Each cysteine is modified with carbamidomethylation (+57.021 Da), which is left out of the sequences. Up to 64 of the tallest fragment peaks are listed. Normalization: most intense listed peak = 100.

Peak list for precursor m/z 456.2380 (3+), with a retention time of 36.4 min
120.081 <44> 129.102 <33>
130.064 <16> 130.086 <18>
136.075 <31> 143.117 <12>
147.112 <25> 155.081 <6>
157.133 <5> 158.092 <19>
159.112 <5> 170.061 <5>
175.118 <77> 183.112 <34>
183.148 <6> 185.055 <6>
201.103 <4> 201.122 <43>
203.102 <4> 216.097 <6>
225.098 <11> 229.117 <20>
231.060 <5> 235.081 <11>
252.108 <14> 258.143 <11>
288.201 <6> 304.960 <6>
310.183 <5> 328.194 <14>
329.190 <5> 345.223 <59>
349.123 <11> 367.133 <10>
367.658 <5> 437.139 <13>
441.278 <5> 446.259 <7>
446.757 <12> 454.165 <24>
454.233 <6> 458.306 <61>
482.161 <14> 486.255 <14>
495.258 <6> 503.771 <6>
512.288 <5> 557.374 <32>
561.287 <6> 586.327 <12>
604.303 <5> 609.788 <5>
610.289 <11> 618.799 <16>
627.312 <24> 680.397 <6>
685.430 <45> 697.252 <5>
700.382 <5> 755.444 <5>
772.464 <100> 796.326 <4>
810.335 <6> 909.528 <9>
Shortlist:
- LDDNHSQVLGLR [0.99]
Modified residues: none
Elemental formula: C57H95N19O20
Theoretical neutral mass: 1365.7001 Da
Precursor mass error: -5.8 ppm
Share of listed intensity explained: 61%
Bond coverage: 11 of 11
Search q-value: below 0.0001
Protein match: Kinetochore protein Spc25 (Spc25, Q3UA16)
Protein positions: 24-35
Measured neutral mass: 1365.692 Da
Order taken from the database: none
Peaks accounted for: 158.092: y1-NH3, 175.118: y1, 201.122: a2, 216.097: int. SQ, 225.098: int. HS, 229.117: b2, 231.060: int. DD, 252.108: int. NH, 288.201: y2, 328.194: y3-NH3, 345.223: y3, 367.133: int. DNH, 441.278: y4-NH3, 446.259: y8-H2O++, 454.165: int. DNHS, 458.306: y4, 482.161: int. DDNH, 503.771: y9-NH3++, 512.288: y9++, 557.374: y5, 561.287: y10-NH3++, 618.799: y11-NH3++, 627.312: y11++, 685.430: y6, 755.444: y7-NH3, 772.464: y7, 810.335: b7, 909.528: y8

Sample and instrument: Derived from Mus musculus. Conditions of this sample: material: male germ cells; fraction: fraction 1. Proteins were subjected to digestion with trypsin. Tandem mass spectra were obtained on Q Exactive HF by means of HCD fragmentation.